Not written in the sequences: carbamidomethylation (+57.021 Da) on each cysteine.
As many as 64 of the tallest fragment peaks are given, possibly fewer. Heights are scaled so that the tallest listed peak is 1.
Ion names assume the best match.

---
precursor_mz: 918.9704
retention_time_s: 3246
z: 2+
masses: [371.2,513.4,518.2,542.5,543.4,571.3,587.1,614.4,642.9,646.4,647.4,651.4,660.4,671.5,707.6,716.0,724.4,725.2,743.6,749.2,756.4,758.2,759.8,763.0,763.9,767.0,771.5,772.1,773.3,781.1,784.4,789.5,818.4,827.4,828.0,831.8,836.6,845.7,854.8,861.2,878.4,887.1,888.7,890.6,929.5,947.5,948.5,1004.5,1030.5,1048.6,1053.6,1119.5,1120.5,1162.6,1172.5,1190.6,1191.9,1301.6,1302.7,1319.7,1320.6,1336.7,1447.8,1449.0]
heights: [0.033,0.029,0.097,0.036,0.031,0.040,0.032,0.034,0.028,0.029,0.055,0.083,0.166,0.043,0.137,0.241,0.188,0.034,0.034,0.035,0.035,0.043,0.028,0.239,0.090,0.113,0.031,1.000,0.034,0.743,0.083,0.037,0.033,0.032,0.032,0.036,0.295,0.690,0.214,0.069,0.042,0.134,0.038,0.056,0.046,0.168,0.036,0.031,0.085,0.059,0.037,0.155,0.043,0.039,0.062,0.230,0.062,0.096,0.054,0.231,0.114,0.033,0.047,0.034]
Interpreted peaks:
518.2 y4
647.4 y5 +E
789.5 y7 +AA
890.6 y8 +T
1053.6 y9 +Y
854.8 y14++
671.5 b5
784.4 b6 +L
947.5 b7 +Y
1048.6 b8 +T
1119.5 b9 +A
1190.6 b10 +A
1319.7 b11 +E
660.4 b11++
1447.8 b12 +K
724.4 b12++
781.1 b13++ +I
771.5 y7-H2O
929.5 b7-H2O
1030.5 b8-H2O
1172.5 b10-H2O
1301.6 b11-H2O
651.4 b11-H2O++
772.1 b13-H2O++
836.6 b14-H2O++
756.4 a6
845.7 b14++ or y14-H2O++
948.5 b7 isotope
1120.5 b9 isotope
1320.6 b11 isotope
1449.0 b12 isotope
ID: EKREQLYTAAEKIEE
Certainty: uncertain, 50%
Alternatives: EKREQIYTAAEKIEE - uncertain, 50%
The sequence fits with Ile and with Leu.
Measured neutral mass: 1835.926 Da

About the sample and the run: Biological source: Schizosaccharomyces pombe OY26. The sample: strain: oy26; material: whole cell lysate; extract: in-gel digest with AspN. The proteins were cleaved with Asp-N. Instrument: LTQ Orbitrap Elite, CID. MS2 resolution: low (0.5 m/z tolerance).